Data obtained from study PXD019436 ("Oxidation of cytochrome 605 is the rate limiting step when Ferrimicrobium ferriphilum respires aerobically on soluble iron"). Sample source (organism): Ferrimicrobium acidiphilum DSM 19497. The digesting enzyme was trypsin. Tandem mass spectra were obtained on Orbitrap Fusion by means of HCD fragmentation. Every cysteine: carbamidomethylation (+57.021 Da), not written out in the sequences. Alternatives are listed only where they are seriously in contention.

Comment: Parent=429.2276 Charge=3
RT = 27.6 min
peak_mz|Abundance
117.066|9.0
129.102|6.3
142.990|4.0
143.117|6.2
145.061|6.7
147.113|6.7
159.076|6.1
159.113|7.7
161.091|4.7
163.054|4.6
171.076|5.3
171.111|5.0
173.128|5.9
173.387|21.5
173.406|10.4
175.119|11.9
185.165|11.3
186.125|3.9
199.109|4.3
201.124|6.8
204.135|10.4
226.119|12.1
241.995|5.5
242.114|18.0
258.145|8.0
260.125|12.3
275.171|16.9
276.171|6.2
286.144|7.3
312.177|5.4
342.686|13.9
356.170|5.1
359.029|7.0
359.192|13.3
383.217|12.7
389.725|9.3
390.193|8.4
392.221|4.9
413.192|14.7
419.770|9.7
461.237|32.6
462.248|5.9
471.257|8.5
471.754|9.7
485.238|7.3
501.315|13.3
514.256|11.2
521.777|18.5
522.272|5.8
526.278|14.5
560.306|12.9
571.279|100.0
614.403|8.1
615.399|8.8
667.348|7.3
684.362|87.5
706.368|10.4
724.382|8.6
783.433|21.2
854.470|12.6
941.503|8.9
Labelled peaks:
- 175.119: y1
- 312.177: y2
- 383.217: y3
- 514.256: y4
- 571.279: y5
- 286.144: y5²⁺
- 684.362: y6
- 342.686: y6²⁺
- 783.433: y7
- 392.221: y7²⁺
- 854.470: y8
- 941.503: y9
- 471.257: y9²⁺
- 521.777: y10²⁺
- 145.061: b2
- 667.348: y6-NH3
- 462.248: y9-H2O²⁺
- 226.119: b3-H2O
- 485.238: b6-H2O
- 117.066: a2
- 159.076: int SA
- 173.128: int VT-CO
- 201.124: int VT
- 242.114: int TSA-H2O
- 258.145: int SAV
- 260.125: int TSA
- 359.192: int VTSA
Assignment: GSVTSAVLGMAHR, secure
Modifications: none | Molecular formula: C53H92N18O17S | Error: +0.1 ppm | Species: Ferrimicrobium acidiphilum | Neutral mass: 1284.661 Da | Residues the ladder does not order: G1-S2